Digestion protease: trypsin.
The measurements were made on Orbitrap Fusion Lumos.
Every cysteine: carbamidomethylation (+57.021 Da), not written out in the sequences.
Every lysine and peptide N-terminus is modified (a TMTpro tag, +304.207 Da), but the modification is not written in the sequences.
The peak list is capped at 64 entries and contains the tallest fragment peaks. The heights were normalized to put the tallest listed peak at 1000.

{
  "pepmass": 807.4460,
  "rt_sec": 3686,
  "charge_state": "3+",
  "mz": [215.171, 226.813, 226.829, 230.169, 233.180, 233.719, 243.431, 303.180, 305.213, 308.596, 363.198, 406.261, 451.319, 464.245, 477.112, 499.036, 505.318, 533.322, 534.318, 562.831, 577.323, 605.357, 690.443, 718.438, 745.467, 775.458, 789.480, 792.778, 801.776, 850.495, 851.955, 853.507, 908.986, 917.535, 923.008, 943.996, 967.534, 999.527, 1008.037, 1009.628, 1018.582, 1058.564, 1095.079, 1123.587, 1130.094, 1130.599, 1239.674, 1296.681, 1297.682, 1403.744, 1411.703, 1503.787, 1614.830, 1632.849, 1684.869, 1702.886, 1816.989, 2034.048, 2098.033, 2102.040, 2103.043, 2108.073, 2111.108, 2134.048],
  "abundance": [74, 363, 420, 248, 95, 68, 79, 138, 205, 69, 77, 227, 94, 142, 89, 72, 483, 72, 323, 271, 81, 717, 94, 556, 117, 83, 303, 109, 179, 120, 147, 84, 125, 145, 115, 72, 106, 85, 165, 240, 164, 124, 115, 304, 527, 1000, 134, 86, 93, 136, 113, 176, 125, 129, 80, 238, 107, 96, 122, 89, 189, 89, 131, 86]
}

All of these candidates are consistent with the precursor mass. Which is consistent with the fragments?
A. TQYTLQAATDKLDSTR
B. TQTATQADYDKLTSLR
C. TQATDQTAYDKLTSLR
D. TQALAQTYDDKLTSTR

Candidate D. Ion types: b and y; matched: 6 for A, 4 for B, 5 for C and 20 for D.

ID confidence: 99%
Fragment assignments: 305.213 (intact tag); 363.198 (y3); 406.261 (b1); 464.245 (y4); 505.318 (y6^2+); 534.318 (b2); 562.831 (y7^2+); 577.323 (y5); 605.357 (b3); 690.443 (a4); 718.438 (b4); 789.480 (b5); 801.776 (precursor-NH3^3+); 851.955 (y12^2+); 917.535 (b6); 999.527 (y15-NH3^2+); 1008.037 (y15^2+); 1009.628 (y6); 1018.582 (b7); 1239.674 (y8); 1296.681 (b9); 1297.682 (b9 M+1); 1411.703 (b10); 1503.787 (y10); 1614.830 (y11-NH3); 1684.869 (y12-H2O); 1702.886 (y12)